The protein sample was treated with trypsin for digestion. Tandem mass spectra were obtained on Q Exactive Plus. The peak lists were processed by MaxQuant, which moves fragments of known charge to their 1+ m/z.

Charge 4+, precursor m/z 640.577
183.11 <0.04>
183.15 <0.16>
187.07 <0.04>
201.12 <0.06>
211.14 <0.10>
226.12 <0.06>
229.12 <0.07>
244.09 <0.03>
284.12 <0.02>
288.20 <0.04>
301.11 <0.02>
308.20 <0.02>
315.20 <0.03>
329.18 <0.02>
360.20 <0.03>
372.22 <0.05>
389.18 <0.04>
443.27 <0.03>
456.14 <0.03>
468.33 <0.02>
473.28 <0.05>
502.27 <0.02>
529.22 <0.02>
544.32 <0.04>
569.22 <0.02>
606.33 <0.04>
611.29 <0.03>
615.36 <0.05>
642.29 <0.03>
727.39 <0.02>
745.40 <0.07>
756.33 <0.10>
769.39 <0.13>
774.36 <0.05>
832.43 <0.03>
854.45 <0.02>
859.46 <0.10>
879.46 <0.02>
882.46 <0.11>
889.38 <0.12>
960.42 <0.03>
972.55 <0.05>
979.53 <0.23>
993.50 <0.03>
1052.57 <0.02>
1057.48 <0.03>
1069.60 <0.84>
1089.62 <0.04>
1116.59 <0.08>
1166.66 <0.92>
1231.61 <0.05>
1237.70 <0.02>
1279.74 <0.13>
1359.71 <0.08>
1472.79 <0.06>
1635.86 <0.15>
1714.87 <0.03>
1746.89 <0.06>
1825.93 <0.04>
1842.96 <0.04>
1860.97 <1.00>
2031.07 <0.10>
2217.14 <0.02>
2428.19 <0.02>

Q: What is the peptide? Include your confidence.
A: {"LDNGEGLPQYIKDHPIYYAGPAK": "99%"}

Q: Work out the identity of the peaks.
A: 315.20 -> y3+ | 372.22 -> y4+ | 606.33 -> y6+ | 769.39 -> y7+ | 979.53 -> y9+ | 1116.59 -> y10+ | 1231.61 -> y11+ | 1359.71 -> y12+ | 1472.79 -> y13+ | 1635.86 -> y14+ | 1860.97 -> y16+ | 2031.07 -> y18+ | 2217.14 -> y20+ | 229.12 -> b2+ | 529.22 -> b5+ | 1746.89 -> y15-NH3+ | 1842.96 -> y16-H2O+ | 2428.19 -> y22-H2O+ | 569.22 -> b6-NH3+ | 201.12 -> a2+ | 183.15 -> internal-LP-CO | 187.07 -> internal-GE | 211.14 -> internal-LP | 226.12 -> internal-PQ | 244.09 -> internal-GEG | 301.11 -> internal-NGE | 389.18 -> internal-PQY | 502.27 -> internal-LPQY

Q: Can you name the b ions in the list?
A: b2 and b5.

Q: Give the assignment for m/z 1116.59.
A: The peak at m/z 1116.59 is y10+: the last 10 residues (HPIYYAGPAK), charge 1+.

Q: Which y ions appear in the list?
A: y3, y4, y6, y7, y9, y10, y11, y12, y13, y14, y16, y18 and y20.

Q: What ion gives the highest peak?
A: The signal at m/z 1860.97 corresponds to y16+, namely the last 16 residues (PQYIKDHPIYYAGPAK), charge 1+.